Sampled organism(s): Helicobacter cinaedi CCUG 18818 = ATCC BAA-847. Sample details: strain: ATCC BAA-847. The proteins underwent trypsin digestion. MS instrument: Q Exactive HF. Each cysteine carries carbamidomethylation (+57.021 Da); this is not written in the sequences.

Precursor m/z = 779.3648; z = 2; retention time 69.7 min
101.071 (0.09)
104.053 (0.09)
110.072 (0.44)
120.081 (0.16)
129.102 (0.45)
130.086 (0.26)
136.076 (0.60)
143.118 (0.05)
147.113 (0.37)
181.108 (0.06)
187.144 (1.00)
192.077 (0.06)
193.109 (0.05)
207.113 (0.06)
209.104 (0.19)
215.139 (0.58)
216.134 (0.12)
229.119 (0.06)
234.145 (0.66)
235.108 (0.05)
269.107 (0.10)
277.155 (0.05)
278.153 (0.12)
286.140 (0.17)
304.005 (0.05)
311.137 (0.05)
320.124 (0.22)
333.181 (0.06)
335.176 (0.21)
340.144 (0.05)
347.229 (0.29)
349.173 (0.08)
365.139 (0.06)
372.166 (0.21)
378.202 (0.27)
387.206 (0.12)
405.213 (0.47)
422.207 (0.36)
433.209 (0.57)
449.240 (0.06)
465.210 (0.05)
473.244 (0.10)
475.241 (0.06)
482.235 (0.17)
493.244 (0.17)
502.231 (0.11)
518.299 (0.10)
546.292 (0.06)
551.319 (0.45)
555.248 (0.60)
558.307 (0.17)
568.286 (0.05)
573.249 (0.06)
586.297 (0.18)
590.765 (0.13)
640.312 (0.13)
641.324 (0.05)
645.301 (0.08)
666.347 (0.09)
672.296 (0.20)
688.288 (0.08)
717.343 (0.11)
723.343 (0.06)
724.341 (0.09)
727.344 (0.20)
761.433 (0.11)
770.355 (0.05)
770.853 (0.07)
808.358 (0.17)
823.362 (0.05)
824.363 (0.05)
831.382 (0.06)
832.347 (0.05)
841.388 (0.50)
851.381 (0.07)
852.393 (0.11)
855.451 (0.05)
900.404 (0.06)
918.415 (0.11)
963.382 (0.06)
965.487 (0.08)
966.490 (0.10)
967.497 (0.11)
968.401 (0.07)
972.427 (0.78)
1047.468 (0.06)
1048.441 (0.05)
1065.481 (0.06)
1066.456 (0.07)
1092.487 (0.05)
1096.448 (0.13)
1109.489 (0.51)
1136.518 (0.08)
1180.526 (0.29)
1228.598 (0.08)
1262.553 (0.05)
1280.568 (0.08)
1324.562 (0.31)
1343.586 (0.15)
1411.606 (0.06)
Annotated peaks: y1 +K 147.113, y2 +M 278.153, y3 +G 335.176, y4 +S 422.207, y5 +A 493.244, y6 +F 640.312, y7 +S 727.344, y8 +N 841.388, y9 +M 972.427, y10 +H 1109.489, y10++ 555.248, y11 +A 1180.526, y11++ 590.765, y12 +Y 1343.586, y12++ 672.296, b2 +TL 215.139, b3 +Y 378.202, b4 +A 449.240, b5 +H 586.297, b6 +M 717.343, b7 +N 831.382, b8 +S 918.415, b9 +F 1065.481, b10 +A 1136.518, b12 +SG 1280.568, b13 +M 1411.606, y1-H2O 129.102, y1-NH3 130.086, y8-NH3 824.363, b5-H2O 568.286, b8-H2O 900.404, b9-H2O 1047.468, b12-H2O 1262.553, a2 187.144, a5 558.307, parent-H2O++ 770.355, parent-NH3++ 770.853, AH-CO internal 181.108, YA-CO internal 207.113, AH internal 209.104, YA internal 235.108, HM internal 269.107, LY internal 277.155, AHM internal 340.144, YAH internal 372.166, Imm-M 104.053, Imm-H 110.072, Imm-F 120.081, Imm-Y 136.076
Likeliest peptide: TLYAHMNSFASGMK (confidence 0.99)
PTMs: none; Formula: C68H104N18O20S2; Calculated monoisotopic mass: 1556.7116 Da; Mass error: +2.2 ppm; Intensity explained: 62%; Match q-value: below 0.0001